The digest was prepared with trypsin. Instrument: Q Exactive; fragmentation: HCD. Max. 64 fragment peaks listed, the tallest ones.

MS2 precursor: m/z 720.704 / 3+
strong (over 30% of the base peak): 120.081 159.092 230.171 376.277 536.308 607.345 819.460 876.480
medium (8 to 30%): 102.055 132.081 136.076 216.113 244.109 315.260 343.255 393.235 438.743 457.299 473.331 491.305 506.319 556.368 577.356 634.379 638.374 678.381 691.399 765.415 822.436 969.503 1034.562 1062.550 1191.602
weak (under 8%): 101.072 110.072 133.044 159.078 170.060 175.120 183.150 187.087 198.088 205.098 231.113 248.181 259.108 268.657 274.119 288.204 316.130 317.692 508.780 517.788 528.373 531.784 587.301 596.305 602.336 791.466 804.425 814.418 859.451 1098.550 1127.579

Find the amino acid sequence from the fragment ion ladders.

The precursor m/z of 720.704 at charge 3+ translates to a neutral mass of 2159.090 Da.

y ladder from the C-terminus, baseline water + proton = 19.018:
y1 376.277: +357.259 = K(+229.16)
y2 536.308: +160.031 = C(+57.02)
y3 607.345: +71.037 = A
y4 678.381: +71.036 = A
y5 765.415: +87.034 = S
y6 822.436: +57.021 = G
y7 969.503: +147.067 = F
y8 1098.550: +129.047 = E
Mass difference, last y ion to MH+: 1061.55 = a gap (residues unknown)

Beginning at a proton (1.007), read the b ions from the N-terminus:
b1 393.235: +392.228 = Y with the terminal +229.16
b2 506.319: +113.084 = L/I
b3 577.356: +71.037 = A
b4 634.379: +57.023 = G
b5 691.399: +57.020 = G
b6 819.460: +128.061 = Q
b7 876.480: +57.020 = G
b8 1062.550: +186.070 = W
b9 1191.602: +129.052 = E

Calculated mass 2159.088 Da; matched peptide [TMT6plex]-YLAGGQGWEFGSAAC[Carbamidomethyl]K[TMT6plex]. The masses do not tell L from I, so that choice is not read from the ladders.

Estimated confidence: 99%
Fragment annotation:
| m/z | ion |
|---|---|
| 376.277 | y1 |
| 536.308 | y2 |
| 268.657 | y2^2 |
| 607.345 | y3 |
| 678.381 | y4 |
| 765.415 | y5 |
| 822.436 | y6 |
| 969.503 | y7 |
| 1098.550 | y8 |
| 393.235 | b1 |
| 506.319 | b2 |
| 577.356 | b3 |
| 634.379 | b4 |
| 691.399 | b5 |
| 819.460 | b6 |
| 876.480 | b7 |
| 1062.550 | b8 |
| 1191.602 | b9 |
| 804.425 | y6-H2O |
| 859.451 | b7-NH3 |
| 791.466 | a6 |
| 1034.562 | a8 |
| 159.078 | int. SA |
| 205.098 | int. FG |
| 216.113 | int. GW-CO |
| 244.109 | int. GW |
| 316.130 | int. WE |
| 101.072 | immonium Q |
| 102.055 | immonium E |
| 120.081 | immonium F |
| 133.044 | immonium C(cam) |
| 136.076 | immonium Y |
| 159.092 | immonium W |
| 230.171 | whole tag |